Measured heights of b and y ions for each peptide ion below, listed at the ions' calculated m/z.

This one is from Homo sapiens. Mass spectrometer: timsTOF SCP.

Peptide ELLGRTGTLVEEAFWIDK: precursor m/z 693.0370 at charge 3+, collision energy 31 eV
262.14 35 y2
356.22 66 b3
375.22 47 y3
471.27 100 b9(2+)
519.25 92 y8(2+)
561.30 59 y4
568.78 94 y9(2+)
649.85 50 b12(2+)
708.37 42 y5
779.41 46 y6
828.46 48 b8
861.45 69 y15(2+)
908.45 70 y7
908.49 14 b16(2+)
917.99 66 y16(2+)
941.54 52 b9
974.53 54 y17(2+)
1037.49 69 y8
1040.61 57 b10
1136.56 15 y9

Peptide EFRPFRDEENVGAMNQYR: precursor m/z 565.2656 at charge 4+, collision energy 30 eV
338.18 76 y2
391.68 43 y6(2+)
433.22 35 b3
466.24 61 y3
474.74 64 b7(2+)
539.26 55 b8(2+)
580.28 100 y4
591.27 34 y10(2+)
603.78 57 b9(2+)
660.80 43 b10(2+)
710.34 33 b11(2+)
711.32 39 y5
713.31 38 y12(2+)
738.85 56 b12(2+)
774.37 81 b13(2+)
782.36 16 y6
839.38 35 y7
839.89 38 b14(2+)
896.91 48 b15(2+)
1052.49 19 y9

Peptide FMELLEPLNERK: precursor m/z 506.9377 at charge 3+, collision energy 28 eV
279.12 38 b2
303.21 65 y2
378.72 28 y6(2+)
408.16 36 b3
432.26 51 y3
443.24 47 y7(2+)
499.79 56 y8(2+)
521.24 47 b4
546.30 30 y4
556.33 56 y9(2+)
620.85 80 y10(2+)
634.33 47 b5
659.38 52 y5
686.37 40 y11(2+)
686.85 43 b11(2+)
756.44 100 y6
763.37 39 b6
885.48 21 y7
998.56 58 y8

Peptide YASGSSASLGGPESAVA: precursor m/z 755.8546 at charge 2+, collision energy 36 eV
235.11 43 b2
322.14 100 b3
379.16 33 b4
466.19 40 b5
553.23 17 b6
573.29 89 y6
624.26 30 b7
630.31 9 y7
687.33 96 y8
711.29 18 b8
800.41 8 y9
824.38 50 b9
881.40 63 b10
887.45 82 y10
938.42 28 b11
1164.52 8 b13
1251.55 44 b14
1322.59 51 b15

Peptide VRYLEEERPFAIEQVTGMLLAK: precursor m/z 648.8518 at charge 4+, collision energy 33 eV
331.23 80 y3
419.24 64 b3
444.32 26 y4
532.32 49 b4
538.28 100 b8(2+)
575.36 56 y5
632.38 73 y6
661.37 60 b5
695.86 75 b11(2+)
733.43 46 y7
752.40 64 b12(2+)
790.41 25 b6
816.92 77 b13(2+)
832.50 57 y8
880.95 68 b14(2+)
930.49 67 b15(2+)
1089.60 28 y10

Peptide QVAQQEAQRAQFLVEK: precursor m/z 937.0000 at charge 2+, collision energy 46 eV
276.16 58 y2
375.22 62 y3
427.23 100 b4
488.31 83 y4
635.38 75 y5
684.33 68 b6
834.47 71 y7
1189.67 43 y10
1385.69 37 b12

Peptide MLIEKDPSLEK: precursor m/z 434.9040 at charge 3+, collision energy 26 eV
276.16 52 y2
287.17 57 y5(2+)
358.22 50 b3
365.69 80 b6(2+)
389.24 63 y3
408.73 49 y7(2+)
473.25 56 y8(2+)
476.27 60 y4
487.26 13 b4
529.79 100 y9(2+)
573.32 62 y5
586.33 70 y10(2+)
688.35 53 y6
730.38 29 b6
816.45 44 y7
914.47 53 b8
945.49 47 y8

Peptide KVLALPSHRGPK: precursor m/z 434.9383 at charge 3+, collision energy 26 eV
228.17 31 b2
297.68 34 y5(2+)
341.19 38 y6(2+)
341.25 36 b3
389.72 100 y7(2+)
412.29 18 b4
446.26 83 y8(2+)
457.29 20 y4
481.78 70 y9(2+)
525.38 34 b5
530.32 46 b10(2+)
538.32 72 y10(2+)
578.85 21 b11(2+)
587.86 18 y11(2+)
594.35 33 y5
681.38 25 y6
778.43 87 y7
891.52 3 y8
962.55 11 y9

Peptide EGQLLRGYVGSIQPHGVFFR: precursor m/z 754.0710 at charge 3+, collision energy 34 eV
349.20 64 b6(2+)
381.71 78 y6(2+)
428.21 22 b4
430.23 78 y7(2+)
459.25 100 b8(2+)
494.26 56 y8(2+)
550.80 62 y9(2+)
580.81 70 b11(2+)
625.35 46 y5
637.35 15 b12(2+)
697.40 99 b6
749.90 54 b14(2+)
754.42 64 b7
762.40 6 y6
818.43 70 b15(2+)
859.46 35 y7
860.46 31 y15(2+)
896.48 52 b17(2+)
987.52 22 y8
1016.55 33 b9
1073.57 55 b10
1160.61 67 b11
1273.69 50 b12

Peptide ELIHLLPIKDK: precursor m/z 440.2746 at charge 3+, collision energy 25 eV
262.14 50 y2
300.69 89 y5(2+)
360.23 44 b6(2+)
390.23 70 y3
413.77 31 y7(2+)
482.30 68 y8(2+)
493.28 45 b4
503.32 65 y4
538.84 46 y9(2+)
586.86 11 b10(2+)
600.37 100 y5
606.36 20 b5
713.46 26 y6
719.45 29 b6
826.54 58 y7
963.60 22 y8

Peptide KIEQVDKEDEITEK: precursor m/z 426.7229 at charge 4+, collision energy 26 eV
276.16 64 y2
371.23 59 b3
377.20 74 y3
490.29 54 y4
499.29 39 b4
543.28 66 b9(2+)
553.76 100 y9(2+)
713.38 48 b6
734.36 88 y6
841.48 24 b7
863.40 41 y7

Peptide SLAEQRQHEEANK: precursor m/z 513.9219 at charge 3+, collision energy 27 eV
261.16 32 y2
272.16 27 b3
332.19 43 y3
401.20 27 b4
461.24 48 y4
475.74 51 b8(2+)
506.25 61 y8(2+)
540.27 61 b9(2+)
570.28 33 y9(2+)
590.28 36 y5
604.79 51 b10(2+)
634.80 51 y10(2+)
640.30 59 b11(2+)
670.32 100 y11(2+)
697.33 39 b12(2+)
726.86 29 y12(2+)
727.34 8 y6
813.42 20 b7
950.48 24 b8

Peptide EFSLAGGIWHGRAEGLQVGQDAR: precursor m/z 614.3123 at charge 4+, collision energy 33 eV
361.18 53 y3
364.15 69 b3
387.20 6 y7(2+)
489.24 76 y4
546.26 63 y5
572.29 40 y11(2+)
645.33 51 y6
650.34 61 y12(2+)
656.33 57 b12(2+)
678.85 100 y13(2+)
747.38 22 y14(2+)
756.37 49 b14(2+)
773.39 53 y7
841.43 75 b16(2+)
925.47 64 y17(2+)
953.99 68 y18(2+)
954.99 61 b18(2+)
983.50 30 b19(2+)
989.50 45 y19(2+)